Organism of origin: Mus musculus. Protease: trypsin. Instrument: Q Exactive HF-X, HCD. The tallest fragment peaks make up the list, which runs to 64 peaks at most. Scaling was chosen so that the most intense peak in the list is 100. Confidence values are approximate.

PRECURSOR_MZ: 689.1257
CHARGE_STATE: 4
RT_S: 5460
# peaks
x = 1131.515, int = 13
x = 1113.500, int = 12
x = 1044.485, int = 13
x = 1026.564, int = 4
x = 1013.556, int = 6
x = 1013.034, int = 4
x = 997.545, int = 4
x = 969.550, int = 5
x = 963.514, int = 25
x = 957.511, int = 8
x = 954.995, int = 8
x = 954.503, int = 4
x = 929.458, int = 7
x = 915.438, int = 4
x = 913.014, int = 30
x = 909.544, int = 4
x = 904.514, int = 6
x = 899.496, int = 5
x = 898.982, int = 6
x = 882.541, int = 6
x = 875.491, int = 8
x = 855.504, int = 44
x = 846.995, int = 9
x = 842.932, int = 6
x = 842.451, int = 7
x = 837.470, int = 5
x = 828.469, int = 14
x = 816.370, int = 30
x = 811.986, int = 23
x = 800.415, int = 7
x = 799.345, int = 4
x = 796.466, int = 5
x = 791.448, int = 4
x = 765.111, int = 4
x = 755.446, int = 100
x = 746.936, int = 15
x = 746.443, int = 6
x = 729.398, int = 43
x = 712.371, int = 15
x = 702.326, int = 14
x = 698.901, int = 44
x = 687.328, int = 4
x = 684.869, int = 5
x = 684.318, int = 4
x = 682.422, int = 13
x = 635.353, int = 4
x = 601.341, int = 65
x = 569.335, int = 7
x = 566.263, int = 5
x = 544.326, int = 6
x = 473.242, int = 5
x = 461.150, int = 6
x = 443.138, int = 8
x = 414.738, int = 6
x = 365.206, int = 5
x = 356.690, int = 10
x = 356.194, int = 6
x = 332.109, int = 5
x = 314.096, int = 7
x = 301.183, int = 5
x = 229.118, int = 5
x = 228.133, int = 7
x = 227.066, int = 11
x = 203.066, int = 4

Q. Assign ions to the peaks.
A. [(301.183, "y3"), (544.326, "y5"), (601.341, "y6"), (729.398, "y7"), (365.206, "y7(2+)"), (828.469, "y8"), (414.738, "y8(2+)"), (957.511, "y9"), (698.901, "y13(2+)"), (755.446, "y14(2+)"), (811.986, "y15(2+)"), (855.504, "y16(2+)"), (913.014, "y17(2+)"), (969.550, "y18(2+)"), (1026.564, "y19(2+)"), (765.111, "y21(3+)"), (875.491, "y24(3+)"), (332.109, "b3"), (461.150, "b4"), (702.326, "b6"), (816.370, "b7"), (929.458, "b8"), (1044.485, "b9"), (1131.515, "b10"), (566.263, "b10(2+)"), (842.451, "b15(2+)"), (898.982, "b16(2+)"), (963.514, "b17(2+)"), (1013.034, "b18(2+)"), (712.371, "y7-17"), (356.194, "y7-18(2+)"), (356.690, "y7-17(2+)"), (746.443, "y14-18(2+)"), (746.936, "y14-17(2+)"), (846.995, "y16-17(2+)"), (904.514, "y17-17(2+)"), (227.066, "b2-18"), (314.096, "b3-18"), (443.138, "b4-18"), (684.318, "b6-18"), (799.345, "b7-17"), (1113.500, "b10-18"), (954.503, "b17-18(2+)"), (954.995, "b17-17(2+)"), (684.869, "p-17(4+)"), (203.066, "internal DS"), (228.133, "internal LN"), (229.118, "internal LD")]

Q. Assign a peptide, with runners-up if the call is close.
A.
1. (+42.01)-SDSEKLNLDSIIGRLLEVQGSRPGK [0.99]

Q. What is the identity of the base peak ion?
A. For m/z 755.446, the assignment is y14(2+): the last 14 residues (IGRLLEVQGSRPGK), charge 2+.

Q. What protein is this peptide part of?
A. Serine/threonine-protein phosphatase PP1-alpha catalytic subunit (Ppp1ca, P62137), residues 2 to 26.